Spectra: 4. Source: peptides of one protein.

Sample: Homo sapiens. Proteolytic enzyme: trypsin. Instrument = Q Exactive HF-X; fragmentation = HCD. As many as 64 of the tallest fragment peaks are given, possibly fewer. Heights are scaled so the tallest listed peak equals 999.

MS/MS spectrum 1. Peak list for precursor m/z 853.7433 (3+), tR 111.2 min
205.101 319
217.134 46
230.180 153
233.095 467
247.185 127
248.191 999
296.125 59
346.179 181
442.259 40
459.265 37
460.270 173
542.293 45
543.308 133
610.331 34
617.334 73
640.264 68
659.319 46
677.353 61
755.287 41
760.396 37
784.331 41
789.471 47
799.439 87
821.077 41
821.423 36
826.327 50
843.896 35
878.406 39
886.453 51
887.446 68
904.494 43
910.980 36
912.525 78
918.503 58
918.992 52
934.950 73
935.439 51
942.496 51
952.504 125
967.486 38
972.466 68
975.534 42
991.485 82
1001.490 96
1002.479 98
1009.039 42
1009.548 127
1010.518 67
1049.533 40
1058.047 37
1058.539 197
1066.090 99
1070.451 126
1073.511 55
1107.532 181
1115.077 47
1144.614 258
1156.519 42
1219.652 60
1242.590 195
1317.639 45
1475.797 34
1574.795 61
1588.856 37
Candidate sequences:
1. TMIIS[Phospho]PER[Label:13C(6)]LDPFADGGK[Label:2H(4)]T[Phospho]PDPK[Label:2H(4)] [secure]
Peak identities:
248.191 → y2
460.270 → y4
887.446 → y8
1002.479 → y9
1073.511 → y10
1317.639 → y12
659.319 → y12^2
967.486 → y17^2
1107.532 → y19^2
233.095 → b2
346.179 → b3
459.265 → b4
1242.590 → b10
1156.519 → b20^2
230.180 → y2-18
442.259 → y4-18
543.308 → y5-98
789.471 → y8-98
904.494 → y9-98
975.534 → y10-98
1219.652 → y12-98
610.331 → y12-98^2
918.503 → y17-98^2
1058.539 → y19-98^2
1115.077 → y20-98^2
1144.614 → b10-98
1574.795 → b14-98
910.980 → b17-98^2
1001.490 → b18-98^2
205.101 → a2
821.077 → prec-98^3
617.334 → int. PER[Label:13C(6)]LD

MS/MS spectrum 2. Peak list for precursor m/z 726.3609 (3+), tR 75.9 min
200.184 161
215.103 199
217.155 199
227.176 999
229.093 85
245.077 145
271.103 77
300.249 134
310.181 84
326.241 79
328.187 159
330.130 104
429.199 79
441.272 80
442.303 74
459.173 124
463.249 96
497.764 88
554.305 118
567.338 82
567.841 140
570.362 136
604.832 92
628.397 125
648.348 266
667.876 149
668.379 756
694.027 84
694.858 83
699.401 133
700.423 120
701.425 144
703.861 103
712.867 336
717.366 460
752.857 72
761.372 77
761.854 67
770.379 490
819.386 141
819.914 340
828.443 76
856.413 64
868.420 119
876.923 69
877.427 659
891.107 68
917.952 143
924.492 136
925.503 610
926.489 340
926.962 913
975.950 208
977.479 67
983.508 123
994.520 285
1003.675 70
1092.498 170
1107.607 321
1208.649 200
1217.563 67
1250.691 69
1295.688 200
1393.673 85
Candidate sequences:
1. LLVDVDESTLS[Phospho]PEEQK[Label:2H(4)]ER[Label:13C(6)] [secure]
Peak identities:
310.181 → y2
442.303 → y3
570.362 → y4
699.401 → y5
828.443 → y6
925.503 → y7
463.249 → y7^2
1092.498 → y8
1393.673 → y11
761.854 → y12^2
975.950 → y16^2
227.176 → b2
326.241 → b3
441.272 → b4
994.520 → y8-98
497.764 → y8-98^2
1107.607 → y9-98
554.305 → y9-98^2
1208.649 → y10-98
604.832 → y10-98^2
1295.688 → y11-98
648.348 → y11-98^2
712.867 → y12-98^2
752.857 → y12-18^2
770.379 → y13-98^2
819.914 → y14-98^2
877.427 → y15-98^2
926.962 → y16-98^2
983.508 → y17-98^2
215.103 → int. VD
245.077 → int. DE
328.187 → int. LVD
330.130 → int. DVD
429.199 → int. VDVD
459.173 → int. DVDE

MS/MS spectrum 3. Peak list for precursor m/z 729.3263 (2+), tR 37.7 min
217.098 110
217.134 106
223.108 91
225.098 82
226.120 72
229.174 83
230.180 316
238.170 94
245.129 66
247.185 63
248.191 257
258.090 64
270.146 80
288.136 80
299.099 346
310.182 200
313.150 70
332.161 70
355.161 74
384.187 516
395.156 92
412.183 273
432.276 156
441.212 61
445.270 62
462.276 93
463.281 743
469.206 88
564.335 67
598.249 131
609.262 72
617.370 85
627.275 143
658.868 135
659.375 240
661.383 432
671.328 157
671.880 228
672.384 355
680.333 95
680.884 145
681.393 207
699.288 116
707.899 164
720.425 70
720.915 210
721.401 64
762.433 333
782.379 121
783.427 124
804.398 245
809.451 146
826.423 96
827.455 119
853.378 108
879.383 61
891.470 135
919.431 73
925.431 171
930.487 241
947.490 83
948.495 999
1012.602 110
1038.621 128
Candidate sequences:
1. GGDS[Phospho]IGETPTPGASK[Label:2H(4)] [secure]
Peak identities:
238.170 → y2
463.281 → y5
564.335 → y6
661.383 → y7
762.433 → y8
891.470 → y9
948.495 → y10
445.270 → y5-18
930.487 → y10-18
299.099 → b4-98
412.183 → b5-98
469.206 → b6-98
598.249 → b7-98
680.333 → prec-98^2
226.120 → int. PGA
313.150 → int. PGAS

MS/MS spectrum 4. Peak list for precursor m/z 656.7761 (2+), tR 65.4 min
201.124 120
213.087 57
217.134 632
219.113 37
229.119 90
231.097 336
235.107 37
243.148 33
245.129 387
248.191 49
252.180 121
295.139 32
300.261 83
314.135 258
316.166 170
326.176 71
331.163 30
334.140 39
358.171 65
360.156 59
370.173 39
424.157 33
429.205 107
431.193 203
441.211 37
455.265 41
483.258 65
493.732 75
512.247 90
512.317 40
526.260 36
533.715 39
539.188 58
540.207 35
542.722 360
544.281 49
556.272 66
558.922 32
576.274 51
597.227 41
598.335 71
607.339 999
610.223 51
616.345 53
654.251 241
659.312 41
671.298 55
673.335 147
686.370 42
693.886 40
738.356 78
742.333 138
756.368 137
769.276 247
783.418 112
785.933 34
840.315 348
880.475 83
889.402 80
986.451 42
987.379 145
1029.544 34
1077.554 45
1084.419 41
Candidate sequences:
1. LDPFADGGKT[Phospho]PD [secure]
Peak identities:
231.097 → y2
540.207 → y4
597.227 → y5
654.251 → y6
769.276 → y7
840.315 → y8
987.379 → y9
1084.419 → y10
542.722 → y10^2
229.119 → b2
326.176 → b3
544.281 → b5
659.312 → b6
213.087 → y2-18
314.135 → y3-98
556.272 → y6-98
671.298 → y7-98
742.333 → y8-98
889.402 → y9-98
986.451 → y10-98
493.732 → y10-98^2
533.715 → y10-18^2
526.260 → b5-18
201.124 → a2
217.134 → int. PF-28
219.113 → int. FA
243.148 → int. GGK
245.129 → int. PF
316.166 → int. PFA
334.140 → int. FAD
358.171 → int. DGGK
360.156 → int. DPF
424.157 → int. GGKT[Phospho]
431.193 → int. DPFA

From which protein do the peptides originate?
Splicing factor 3B subunit 1 (SF3B1, O75533).

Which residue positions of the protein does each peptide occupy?
TMIISPERLDPFADGGKTPDPK (125-146), LDPFADGGKTPD (133-144), GGDSIGETPTPGASK (319-333), LLVDVDESTLSPEEQKER (478-495).

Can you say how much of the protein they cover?
4% coverage, from 55 of 1304 residues.